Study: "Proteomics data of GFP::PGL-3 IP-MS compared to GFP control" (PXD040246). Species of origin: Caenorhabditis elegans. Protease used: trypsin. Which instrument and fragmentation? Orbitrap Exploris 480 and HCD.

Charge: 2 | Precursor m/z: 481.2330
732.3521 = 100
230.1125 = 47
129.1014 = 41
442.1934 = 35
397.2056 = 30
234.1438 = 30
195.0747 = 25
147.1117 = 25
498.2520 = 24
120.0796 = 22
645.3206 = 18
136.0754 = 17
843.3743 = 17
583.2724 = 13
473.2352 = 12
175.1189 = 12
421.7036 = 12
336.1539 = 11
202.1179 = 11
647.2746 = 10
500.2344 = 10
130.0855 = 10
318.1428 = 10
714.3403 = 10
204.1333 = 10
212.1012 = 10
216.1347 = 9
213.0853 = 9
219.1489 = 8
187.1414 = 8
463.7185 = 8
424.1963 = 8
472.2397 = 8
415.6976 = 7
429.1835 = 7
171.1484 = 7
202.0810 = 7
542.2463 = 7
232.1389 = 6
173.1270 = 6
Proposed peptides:
1. TQSFTYSK (confident, 99%)
Modified residues: none
Chemical formula: C43H64N10O15
Theoretical neutral mass: 960.4553 Da
Share of listed intensity explained: 66%
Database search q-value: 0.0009
Protein match: Ig-like domain-containing protein (C35E7.5, O61771)
Location: 138-145
Species: Caenorhabditis elegans
Neutral mass: 960.451 Da
Order not shown by the fragments: T1-Q2
Annotated peaks:
732.3521 = 100 y6
230.1125 = 47 b2
129.1014 = 41 y1-H2O
442.1934 = 35 n/a
397.2056 = 30 y3
234.1438 = 30 y2
195.0747 = 25 n/a
147.1117 = 25 y1
498.2520 = 24 y4
120.0796 = 22 F immonium
645.3206 = 18 y5
136.0754 = 17 Y immonium
843.3743 = 17 n/a
583.2724 = 13 n/a
473.2352 = 12 n/a
175.1189 = 12 n/a
421.7036 = 12 y7-H2O(2+)
336.1539 = 11 int SFT
202.1179 = 11 a2
647.2746 = 10 n/a
500.2344 = 10 n/a
130.0855 = 10 y1-NH3
318.1428 = 10 int SFT-H2O
714.3403 = 10 y6-H2O
204.1333 = 10 n/a
212.1012 = 10 b2-H2O
216.1347 = 9 y2-H2O
213.0853 = 9 b2-NH3
219.1489 = 8 n/a
187.1414 = 8 n/a
463.7185 = 8 n/a
424.1963 = 8 n/a
472.2397 = 8 n/a
415.6976 = 7 n/a
429.1835 = 7 n/a
171.1484 = 7 n/a
202.0810 = 7 n/a
542.2463 = 7 n/a
232.1389 = 6 n/a
173.1270 = 6 n/a